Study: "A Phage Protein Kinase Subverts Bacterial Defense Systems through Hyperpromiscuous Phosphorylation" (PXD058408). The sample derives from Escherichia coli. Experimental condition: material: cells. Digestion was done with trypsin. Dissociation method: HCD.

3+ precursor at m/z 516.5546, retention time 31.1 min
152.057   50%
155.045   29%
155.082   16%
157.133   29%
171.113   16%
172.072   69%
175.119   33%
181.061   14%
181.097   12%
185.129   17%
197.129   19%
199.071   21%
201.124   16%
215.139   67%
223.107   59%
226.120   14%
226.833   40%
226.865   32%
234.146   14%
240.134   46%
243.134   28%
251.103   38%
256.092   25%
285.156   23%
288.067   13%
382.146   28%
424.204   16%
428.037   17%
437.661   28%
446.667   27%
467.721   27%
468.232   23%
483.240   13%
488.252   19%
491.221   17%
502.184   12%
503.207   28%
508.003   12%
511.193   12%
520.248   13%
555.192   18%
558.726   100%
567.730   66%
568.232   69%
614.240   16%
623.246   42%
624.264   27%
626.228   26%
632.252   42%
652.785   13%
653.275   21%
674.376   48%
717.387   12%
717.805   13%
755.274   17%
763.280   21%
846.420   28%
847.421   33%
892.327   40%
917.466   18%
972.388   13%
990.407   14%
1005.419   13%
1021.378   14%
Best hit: NGIEIEHAC[+305.0682]EK
Certainty: 0.85
Also possible: none close
Chemical formula: C61H98N18O25S2
Calculated mass: 1546.6392 Da
Precursor error: +1.8 ppm
Explained intensity: 36%
Bonds covered: 6 of 10
Organism: Escherichia coli
Neutral mass: 1546.642 Da
Order taken from the database: N1-G2, A8-K11
Marked peaks:
155.045	b_2-NH3
172.072	b_2
285.156	b_3
424.204	b_8-NH3²⁺
437.661	y_5-H2O²⁺
446.667	y_5²⁺
502.184	y_6-H2O²⁺
511.193	y_6²⁺
558.726	y_7-H2O²⁺
567.730	y_7²⁺
568.232	y_7²⁺ 13C
623.246	y_8-H2O²⁺
632.252	y_8²⁺
755.274	y_4
846.420	b_8-H2O
892.327	y_5
1021.378	y_6